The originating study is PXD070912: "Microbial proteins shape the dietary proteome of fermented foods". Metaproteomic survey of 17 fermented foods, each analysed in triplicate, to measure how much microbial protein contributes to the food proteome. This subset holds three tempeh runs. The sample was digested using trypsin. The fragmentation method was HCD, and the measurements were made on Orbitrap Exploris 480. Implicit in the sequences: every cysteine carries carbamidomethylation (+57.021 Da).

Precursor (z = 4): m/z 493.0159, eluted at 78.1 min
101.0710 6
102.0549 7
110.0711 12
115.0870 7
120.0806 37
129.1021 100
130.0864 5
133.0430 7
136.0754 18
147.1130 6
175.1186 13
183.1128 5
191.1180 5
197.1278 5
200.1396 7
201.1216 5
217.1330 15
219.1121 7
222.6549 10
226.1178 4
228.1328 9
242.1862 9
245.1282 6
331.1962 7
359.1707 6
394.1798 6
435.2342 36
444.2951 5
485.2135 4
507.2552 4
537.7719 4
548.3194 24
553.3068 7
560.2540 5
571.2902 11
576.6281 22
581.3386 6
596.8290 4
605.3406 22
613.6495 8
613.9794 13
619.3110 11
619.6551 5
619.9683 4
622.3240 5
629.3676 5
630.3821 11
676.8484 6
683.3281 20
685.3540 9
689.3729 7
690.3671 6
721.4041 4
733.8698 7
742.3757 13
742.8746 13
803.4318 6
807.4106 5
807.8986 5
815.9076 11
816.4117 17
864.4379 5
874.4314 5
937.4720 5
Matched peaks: 120.0806 immonium F, 435.2342 y6 2+, 548.3194 y8 2+, 576.6281 y13 3+, 605.3406 y9 2+, 136.0754 immonium Y, 816.4117 y12 2+ isotope, 742.8746 y11 2+ isotope, 175.1186 y1, 742.3757 y11 2+, 815.9076 y12 2+, 222.6549 y3 2+, 242.1862 b2, 685.3540 y10 2+, 733.8698 y11-NH3 2+, 689.3729 y5-NH3, 133.0430 immonium C(cam), 359.1707 PFN internal, 676.8484 y10-NH3 2+, 864.4379 y13 2+, 874.4314 b7, 596.8290 y9-NH3 2+
Peptide: LKPFNCNLLYFDRLR [0.99]
Mods: only the fixed ones | Formula: C91H141N25O22S | Monoisotopic mass: 1968.0404 Da | Explained intensity: 44% | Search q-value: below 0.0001 | Measured neutral mass: 1968.034 Da | Residues whose order the peaks leave open: L1-K2, Y10-D12, R13-L14